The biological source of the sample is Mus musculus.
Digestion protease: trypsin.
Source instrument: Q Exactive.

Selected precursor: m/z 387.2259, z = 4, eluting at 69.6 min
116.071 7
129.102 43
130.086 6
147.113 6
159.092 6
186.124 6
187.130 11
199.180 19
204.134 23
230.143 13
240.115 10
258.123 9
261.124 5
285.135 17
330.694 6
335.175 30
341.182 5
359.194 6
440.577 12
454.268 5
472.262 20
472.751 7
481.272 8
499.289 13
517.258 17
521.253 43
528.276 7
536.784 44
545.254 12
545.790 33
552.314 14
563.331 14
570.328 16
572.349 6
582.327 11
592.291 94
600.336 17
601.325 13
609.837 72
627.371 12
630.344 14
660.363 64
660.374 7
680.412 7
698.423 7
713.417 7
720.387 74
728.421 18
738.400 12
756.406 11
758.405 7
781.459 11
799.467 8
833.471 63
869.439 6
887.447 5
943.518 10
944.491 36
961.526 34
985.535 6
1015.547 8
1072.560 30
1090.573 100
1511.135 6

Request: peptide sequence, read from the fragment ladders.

With m/z 387.2259 and charge 4+, the precursor has a neutral mass of 1544.874 Da.

y series from the C-terminal end, starting value H2O + H+ (19.018):
y1 147.113: +128.095 = K
y2 204.134: +57.021 = G
y3 335.175: +131.041 = M
y4 521.253: +186.078 = W
y5 592.291: +71.038 = A
y6 720.387: +128.096 = K
y7 833.471: +113.084 = L/I
y8 961.526: +128.055 = Q
y9 1090.573: +129.047 = E
The last y ion falls 455.31 short of MH+, which corresponds to residues not identified by this step

The steps fix <gap 455.31>EQLKAWMGK, where a mass stands for residues that they leave open. Any L could be I.

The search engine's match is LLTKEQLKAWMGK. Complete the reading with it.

LLTK accounts for the 455.31 gap (calc. 455.311).
Total: 1544.875 Da calculated, 1544.874 Da from the precursor.

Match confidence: near certain
Marked peaks: {"y1-H2O": 129.102, "y1-NH3": 130.086, "y1": 147.113, "immonium W": 159.092, "y2-H2O": 186.124, "a2": 199.180, "y2": 204.134, "internal AW": 258.123, "y3": 335.175, "internal TKE-H2O": 341.182, "internal TKE": 359.194, "y11 3+": 440.577, "y8-NH3 2+": 472.751, "y8 2+": 481.272, "internal KEQL": 499.289, "internal KAWM": 517.258, "y4": 521.253, "y9-H2O 2+": 536.784, "y9 2+": 545.790, "y5": 592.291, "y10-NH3 2+": 601.325, "y10 2+": 609.837, "y11 2+": 660.363, "b6": 713.417, "y6": 720.387, "y7": 833.471, "y8": 961.526, "y9-H2O": 1072.560, "y9": 1090.573}